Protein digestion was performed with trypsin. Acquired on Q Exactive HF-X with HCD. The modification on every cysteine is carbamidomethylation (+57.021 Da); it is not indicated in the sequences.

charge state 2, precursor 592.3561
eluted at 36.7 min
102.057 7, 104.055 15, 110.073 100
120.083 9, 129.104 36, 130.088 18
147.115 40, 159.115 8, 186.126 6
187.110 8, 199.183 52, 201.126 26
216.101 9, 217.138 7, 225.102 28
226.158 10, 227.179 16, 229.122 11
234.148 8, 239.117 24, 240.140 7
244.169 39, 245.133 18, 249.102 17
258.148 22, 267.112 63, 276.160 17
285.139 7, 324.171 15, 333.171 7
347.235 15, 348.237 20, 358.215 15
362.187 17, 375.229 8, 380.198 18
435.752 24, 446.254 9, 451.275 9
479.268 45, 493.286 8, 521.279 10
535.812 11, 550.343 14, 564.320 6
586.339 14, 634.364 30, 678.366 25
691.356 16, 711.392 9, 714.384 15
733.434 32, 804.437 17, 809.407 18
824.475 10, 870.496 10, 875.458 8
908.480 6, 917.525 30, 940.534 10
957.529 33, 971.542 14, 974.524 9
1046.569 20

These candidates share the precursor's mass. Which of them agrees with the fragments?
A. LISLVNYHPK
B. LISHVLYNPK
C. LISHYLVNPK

Answer B: LISHVLYNPK. Matching b and y ions: 9 for A, 15 for B and 12 for C.

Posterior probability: 0.99
Peak assignments: 147.115 (y1); 244.169 (y2); 358.215 (y3); 521.279 (y4); 634.364 (y5); 733.434 (y6); 870.496 (y7); 435.752 (y7 2+); 957.529 (y8); 479.268 (y8 2+); 535.812 (y9 2+); 227.179 (b2); 451.275 (b4); 550.343 (b5); 940.534 (b8); 129.104 (y1-H2O); 130.088 (y1-NH3); 226.158 (y2-H2O); 199.183 (a2); 201.126 (IS internal); 225.102 (SH internal); 324.171 (SHV internal); 110.073 (imm. H)
Likely also present: HEIIANMVEK (2+), giving 267.112 (b2); 276.160 (y2); 375.229 (y3); 380.198 (b3); 493.286 (b4); 564.320 (b5); 678.366 (b6); 691.356 (y6); 804.437 (y7); 809.407 (b7); 908.480 (b8); 917.525 (y8); 1046.569 (y9)